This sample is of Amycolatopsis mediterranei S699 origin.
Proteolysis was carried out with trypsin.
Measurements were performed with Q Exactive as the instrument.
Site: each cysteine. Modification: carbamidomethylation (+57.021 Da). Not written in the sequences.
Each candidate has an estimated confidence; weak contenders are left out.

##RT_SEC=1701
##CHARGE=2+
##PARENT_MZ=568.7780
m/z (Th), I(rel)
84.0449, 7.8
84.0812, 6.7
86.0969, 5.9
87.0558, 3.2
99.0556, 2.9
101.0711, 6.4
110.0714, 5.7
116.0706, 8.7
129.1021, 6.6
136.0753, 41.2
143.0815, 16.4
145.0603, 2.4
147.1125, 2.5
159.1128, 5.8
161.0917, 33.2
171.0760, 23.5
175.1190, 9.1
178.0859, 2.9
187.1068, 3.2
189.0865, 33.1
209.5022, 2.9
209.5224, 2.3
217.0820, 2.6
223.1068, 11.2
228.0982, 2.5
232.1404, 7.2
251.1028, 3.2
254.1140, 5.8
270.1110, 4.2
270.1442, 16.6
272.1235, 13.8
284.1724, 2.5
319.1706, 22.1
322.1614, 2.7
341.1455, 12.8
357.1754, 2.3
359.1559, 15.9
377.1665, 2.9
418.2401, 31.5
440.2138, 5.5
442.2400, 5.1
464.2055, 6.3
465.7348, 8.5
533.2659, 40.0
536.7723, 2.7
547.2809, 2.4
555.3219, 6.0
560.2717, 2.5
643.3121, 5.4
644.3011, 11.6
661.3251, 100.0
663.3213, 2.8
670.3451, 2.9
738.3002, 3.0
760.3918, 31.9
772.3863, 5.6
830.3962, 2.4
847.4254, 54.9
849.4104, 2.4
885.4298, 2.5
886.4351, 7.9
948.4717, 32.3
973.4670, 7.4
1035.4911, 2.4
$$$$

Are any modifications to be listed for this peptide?
None to report.

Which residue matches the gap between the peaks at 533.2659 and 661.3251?
Difference 128.0592, in line with glutamine (Q) (residue mass 128.0586).

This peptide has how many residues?
11 amino acid residues.

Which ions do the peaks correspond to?
imm. Q-NH3	84.0449
imm. Q	101.0711
int. SG	145.0603
int. SV-CO	159.1128
a2	161.0917
b2-H2O	171.0760
y1	175.1190
int. SV	187.1068
b2	189.0865
y2	232.1404
b3-H2O	272.1235
y3	319.1706
y6-H2O++	322.1614
b4-H2O	359.1559
b4	377.1665
y4	418.2401
y9-H2O++	465.7348
y5	533.2659
prec-NH3++	560.2717
y6-H2O	643.3121
y6-NH3	644.3011
y6	661.3251
y7	760.3918
y8-NH3	830.3962
y8	847.4254
y9	948.4717

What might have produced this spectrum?
TSTSVQDVSGR
Confidence in the match: 90%

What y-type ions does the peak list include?
y1, y2, y3, y4, y5, y6, y7, y8 and y9.

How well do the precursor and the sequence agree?
Expected m/z 568.7807; deviation -4.8 ppm.

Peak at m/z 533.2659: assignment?
You are looking at y5 at m/z 533.2659, which corresponds to the last 5 residues (DVSGR), charge 1+.

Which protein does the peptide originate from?
MarR family transcriptional regulator (RAM_44015, A0A9R0P6S3), residues 2 to 12.